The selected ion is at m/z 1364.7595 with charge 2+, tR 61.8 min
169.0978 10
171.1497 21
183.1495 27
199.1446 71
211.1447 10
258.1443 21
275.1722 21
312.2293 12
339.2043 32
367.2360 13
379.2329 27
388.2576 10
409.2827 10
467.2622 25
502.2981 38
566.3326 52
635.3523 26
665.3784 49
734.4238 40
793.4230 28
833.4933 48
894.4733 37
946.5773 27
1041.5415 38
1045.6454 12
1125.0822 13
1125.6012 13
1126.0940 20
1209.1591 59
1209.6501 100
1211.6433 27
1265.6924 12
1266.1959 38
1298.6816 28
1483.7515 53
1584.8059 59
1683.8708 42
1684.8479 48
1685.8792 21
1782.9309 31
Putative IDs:
* VVIPAPIQQVVTGQSGLFTQYNIQK | very high, 99%
PTMs: none
Molecular formula: C125H202N32O36
Mass error: +3.1 ppm
Explained intensity: 76%
Cleavages seen: 15 of 24
Organism: Homo sapiens
Observed mass: 2727.504 Da
Order taken from the database: A5-Q9, G13-Q14, G16-L17, Q20-Y21, Q24-K25
Peak annotations:
169.0978	internal PA
171.1497	a(2)
183.1495	internal IP-CO
199.1446	b(2)
211.1447	internal IP
258.1443	y(2)-NH3
275.1722	y(2)
312.2293	b(3)
339.2043	internal PIQ
379.2329	internal IPAP
388.2576	y(3)
409.2827	b(4)
467.2622	internal PIQQ
502.2981	y(4)
566.3326	internal PIQQV
635.3523	internal PAPIQQ
793.4230	y(6)
894.4733	y(7)
946.5773	b(9)
1041.5415	y(8)
1045.6454	b(10)
1209.1591	y(22)²⁺
1209.6501	y(22)²⁺ 13C
1211.6433	y(10)
1265.6924	y(23)²⁺
1298.6816	y(11)
1483.7515	y(13)
1584.8059	y(14)
1683.8708	y(15)
1782.9309	y(16)

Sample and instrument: Species: Homo sapiens. Fragmented using HCD.